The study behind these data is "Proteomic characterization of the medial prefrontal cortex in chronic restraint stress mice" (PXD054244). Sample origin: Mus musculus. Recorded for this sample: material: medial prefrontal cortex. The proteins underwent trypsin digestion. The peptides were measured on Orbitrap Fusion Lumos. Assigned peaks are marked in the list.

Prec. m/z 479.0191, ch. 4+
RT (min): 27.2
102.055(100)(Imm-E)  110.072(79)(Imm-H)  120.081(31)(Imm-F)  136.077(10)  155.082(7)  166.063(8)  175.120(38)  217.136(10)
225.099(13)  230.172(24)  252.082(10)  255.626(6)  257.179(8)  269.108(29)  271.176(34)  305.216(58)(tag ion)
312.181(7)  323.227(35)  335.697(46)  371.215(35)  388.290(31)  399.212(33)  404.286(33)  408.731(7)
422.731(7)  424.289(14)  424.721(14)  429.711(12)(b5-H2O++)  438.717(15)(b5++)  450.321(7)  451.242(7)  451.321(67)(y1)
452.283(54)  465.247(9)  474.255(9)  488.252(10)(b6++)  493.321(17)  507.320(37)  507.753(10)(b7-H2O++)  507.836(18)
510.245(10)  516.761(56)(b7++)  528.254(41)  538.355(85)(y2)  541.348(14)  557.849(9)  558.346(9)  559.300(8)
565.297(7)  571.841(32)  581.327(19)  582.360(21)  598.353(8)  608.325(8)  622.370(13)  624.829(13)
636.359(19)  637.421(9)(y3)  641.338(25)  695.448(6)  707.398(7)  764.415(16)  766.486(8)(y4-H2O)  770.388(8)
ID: [TMTpro]-MHSSEVGPFVSK[TMTpro] [90%]; alternatively [TMTpro]-FEK[TMTpro]EELESHR at M+1 [5%]
Calculated monoisotopic mass: 1912.0374 Da
Precursor error: +5.2 ppm
Matched intensity: 37%
Backbone bonds with an ion: 6 of 11
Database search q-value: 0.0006
Source protein: Methylglutaconyl-CoA hydratase, mitochondrial (Auh, Q9JLZ3)
Location: 124-135
Protein's organism: Mus musculus
Precursor neutral mass: 1912.047 Da
Stretches of unproven order: M1-E5, P8-F9